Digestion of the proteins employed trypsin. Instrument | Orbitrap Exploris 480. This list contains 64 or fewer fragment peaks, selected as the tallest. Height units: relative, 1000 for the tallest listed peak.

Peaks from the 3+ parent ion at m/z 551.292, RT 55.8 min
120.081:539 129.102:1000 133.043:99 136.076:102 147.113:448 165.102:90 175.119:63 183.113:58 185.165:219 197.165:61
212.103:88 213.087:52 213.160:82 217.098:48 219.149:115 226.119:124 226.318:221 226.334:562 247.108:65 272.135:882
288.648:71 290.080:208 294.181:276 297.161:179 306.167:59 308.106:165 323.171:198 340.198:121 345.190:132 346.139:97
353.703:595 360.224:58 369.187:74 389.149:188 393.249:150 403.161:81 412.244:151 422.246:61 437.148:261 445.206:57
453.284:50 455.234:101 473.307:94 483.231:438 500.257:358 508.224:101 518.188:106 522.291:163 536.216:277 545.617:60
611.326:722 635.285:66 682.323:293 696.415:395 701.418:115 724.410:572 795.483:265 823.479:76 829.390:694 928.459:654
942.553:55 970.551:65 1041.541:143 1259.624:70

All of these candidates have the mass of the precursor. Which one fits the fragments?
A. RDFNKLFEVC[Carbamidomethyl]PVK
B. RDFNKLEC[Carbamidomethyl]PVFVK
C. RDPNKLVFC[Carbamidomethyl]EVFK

C: RDPNKLVFC[Carbamidomethyl]EVFK. Looking at matched b and y ions, we get 2 for A, 4 for B and 18 for C.

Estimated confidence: almost certain
Matched peaks:
120.081: imm F
129.102: y1-H2O+
133.043: imm C(cam)
147.113: y1+
185.165: internal LV-CO
212.103: internal PN
213.087: internal DP
213.160: internal LV
272.135: b2+
290.080: internal C[Carbamidomethyl]E
294.181: y2+
297.161: b5-H2O++
306.167: b5++
308.106: internal FC[Carbamidomethyl]
340.198: internal PNK
353.703: b6-H2O++
369.187: b3+
389.149: internal C[Carbamidomethyl]EV
393.249: y3+
412.244: b7++
437.148: internal FC[Carbamidomethyl]E
453.284: internal PNKL
455.234: a4+
483.231: b4+
522.291: y4+
536.216: internal VFC[Carbamidomethyl]E
545.617: precursor-NH3+++
611.326: b5+
682.323: y5+
696.415: a6+
724.410: b6+
795.483: a7+
823.479: b7+
829.390: y6+
928.459: y7+
942.553: a8+
970.551: b8+
1041.541: y8+
1259.624: b10+